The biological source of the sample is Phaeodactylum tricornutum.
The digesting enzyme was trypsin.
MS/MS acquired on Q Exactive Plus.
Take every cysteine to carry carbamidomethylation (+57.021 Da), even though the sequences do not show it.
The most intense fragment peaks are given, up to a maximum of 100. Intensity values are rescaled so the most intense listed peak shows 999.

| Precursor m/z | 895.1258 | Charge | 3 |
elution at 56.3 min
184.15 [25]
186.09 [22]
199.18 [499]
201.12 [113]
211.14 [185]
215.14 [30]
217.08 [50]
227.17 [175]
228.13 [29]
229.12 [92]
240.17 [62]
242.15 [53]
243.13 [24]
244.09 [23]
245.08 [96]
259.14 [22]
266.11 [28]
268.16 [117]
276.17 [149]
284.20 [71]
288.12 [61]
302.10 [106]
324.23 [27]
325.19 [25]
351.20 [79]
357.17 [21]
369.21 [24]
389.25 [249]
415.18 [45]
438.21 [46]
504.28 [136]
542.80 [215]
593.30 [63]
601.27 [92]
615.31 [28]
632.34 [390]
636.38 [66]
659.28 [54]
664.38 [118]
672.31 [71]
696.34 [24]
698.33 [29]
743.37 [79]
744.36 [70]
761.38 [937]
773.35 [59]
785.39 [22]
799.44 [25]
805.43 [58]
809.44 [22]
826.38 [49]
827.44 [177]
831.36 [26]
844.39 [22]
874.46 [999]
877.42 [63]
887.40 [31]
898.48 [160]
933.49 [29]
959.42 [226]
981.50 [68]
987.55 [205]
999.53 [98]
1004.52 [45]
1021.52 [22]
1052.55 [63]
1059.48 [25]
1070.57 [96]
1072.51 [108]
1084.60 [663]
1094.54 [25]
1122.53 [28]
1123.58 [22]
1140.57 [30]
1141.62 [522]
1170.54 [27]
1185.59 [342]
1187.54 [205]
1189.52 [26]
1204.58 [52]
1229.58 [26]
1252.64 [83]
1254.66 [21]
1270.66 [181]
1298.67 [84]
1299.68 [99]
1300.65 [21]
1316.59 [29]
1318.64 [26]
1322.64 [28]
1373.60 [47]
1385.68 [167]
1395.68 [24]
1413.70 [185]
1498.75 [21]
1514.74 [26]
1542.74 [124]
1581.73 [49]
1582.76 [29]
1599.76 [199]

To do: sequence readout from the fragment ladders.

The precursor at m/z 895.1258, charge 3+, has a neutral mass of 2682.356 Da.

y ions: C-terminus first, starting mass water plus a proton (19.018):
y2 276.17: +257.15 = possibly E + K, or R + T (order not shown)
y3 389.25: +113.08 = L/I
y4 504.28: +115.03 = D
y5 632.34: +128.06 = Q
y6 761.38: +129.04 = E
y7 874.46: +113.08 = L/I
y8 987.55: +113.09 = L/I
y9 1084.60: +97.05 = P
y10 1141.62: +57.02 = G
y11 1270.66: +129.04 = E
y12 1385.68: +115.02 = D
y13 1498.75: +113.07 = L/I
Intact peptide (MH+) less the final y ion: 1184.61 = unidentified residues

b series | from N-terminus | start H+ (1.007):
b2 227.17: +226.16 = possibly L/I + L/I
b3 284.20: +57.03 = G
b? 664.38: +380.18 = unidentified residues
b? 827.44: +163.06 = Y
b? 898.48: +71.04 = A
b? 999.53: +101.05 = T
b? 1070.57: +71.04 = A
b? 1185.59: +115.02 = D
b? 1298.67: +113.08 = L/I
b? 1413.70: +115.03 = D
b? 1542.74: +129.04 = E
b? 1599.76: +57.02 = G

These singly charged ions give only part of the sequence: {226.16}G{380.18}YATADLDEGPLLEQDL{257.15}. Each L may be isoleucine.

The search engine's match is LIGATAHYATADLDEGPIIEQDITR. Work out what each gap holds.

226.16 Da is LI, whose residues add up to 226.168.
380.18 Da is ATAH, whose residues add up to 380.181.
257.15 Da is TR, whose residues add up to 257.149.
The whole peptide comes to 2682.350 Da, against 2682.356 measured.

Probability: 99%
Fragment assignments: y2 +TR at 276.17, y3 +I at 389.25, y4 +D at 504.28, y5 +Q at 632.34, y6 +E at 761.38, y7 +I at 874.46, y8 +I at 987.55, y9 +P at 1084.60, y9++ at 542.80, y10 +G at 1141.62, y11 +E at 1270.66, y12 +D at 1385.68, y13 +L at 1498.75, b2 +LI at 227.17, b3 +G at 284.20, b7 at 664.38, b8 +Y at 827.44, b9 +A at 898.48, b10 +T at 999.53, b11 +A at 1070.57, b12 +D at 1185.59, b12++ at 593.30, b13 +L at 1298.67, b14 +D at 1413.70, b15 +E at 1542.74, b16 +G at 1599.76, y2-NH3 at 259.14, y5-NH3 at 615.31, y6-H2O at 743.37, y11-H2O at 1252.64, b8-H2O at 809.44, b10-H2O at 981.50, b11-H2O at 1052.55, b14-H2O at 1395.68, b16-H2O at 1581.73, a2 at 199.18, a8 at 799.44, a15 at 1514.74, int DL-CO at 201.12, int PI at 211.14, int IT at 215.14, int DE-CO at 217.08, int DL at 229.12, int IGA at 242.15, int IE at 243.13, int QD at 244.09, int DE at 245.08, int GPI at 268.16, int TAD at 288.12, int DEG at 302.10, int PII at 324.23, int QDI at 357.17, int ADLD at 415.18, b13 isotope at 1299.68